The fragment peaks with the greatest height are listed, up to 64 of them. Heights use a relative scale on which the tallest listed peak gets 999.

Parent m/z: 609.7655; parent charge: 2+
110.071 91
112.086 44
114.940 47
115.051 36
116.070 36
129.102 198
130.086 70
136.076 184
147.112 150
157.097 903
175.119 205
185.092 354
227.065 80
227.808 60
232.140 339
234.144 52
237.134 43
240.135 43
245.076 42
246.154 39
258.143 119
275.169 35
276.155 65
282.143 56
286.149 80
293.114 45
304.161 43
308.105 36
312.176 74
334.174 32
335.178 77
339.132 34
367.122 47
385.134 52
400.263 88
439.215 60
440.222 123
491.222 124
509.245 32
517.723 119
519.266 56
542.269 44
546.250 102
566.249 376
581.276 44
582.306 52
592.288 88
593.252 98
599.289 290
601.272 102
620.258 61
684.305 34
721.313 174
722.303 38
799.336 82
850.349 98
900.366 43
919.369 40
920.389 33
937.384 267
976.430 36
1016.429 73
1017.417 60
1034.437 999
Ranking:
1. SPPSETEGSDGR	99%
PTMs: none
Formula: C47H75N15O23
Calculated mass: 1217.5160 Da
Matched intensity: 56%
Bonds covered: 9 of 11
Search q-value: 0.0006
From protein: Phosphatidylinositol 5-phosphate 4-kinase type-2 gamma (Pip4k2c, Q91XU3)
Organism: Mus musculus
Residues whose order the peaks leave open: G8-D10
Peaks accounted for: 175.119 (y1), 232.140 (y2), 491.222 (y5), 620.258 (y6), 721.313 (y7), 850.349 (y8), 937.384 (y9), 1034.437 (y10), 517.723 (y10^2+), 566.249 (y11^2+), 185.092 (b2), 282.143 (b3), 919.369 (y9-18), 1016.429 (y10-18), 1017.417 (y10-17), 157.097 (a2), 112.086 (imm R-17)

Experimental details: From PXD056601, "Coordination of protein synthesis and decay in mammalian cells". Species: Mus musculus. Digestion protease: trypsin. Fragmentation was carried out by HCD, with Orbitrap Exploris 480 as the instrument.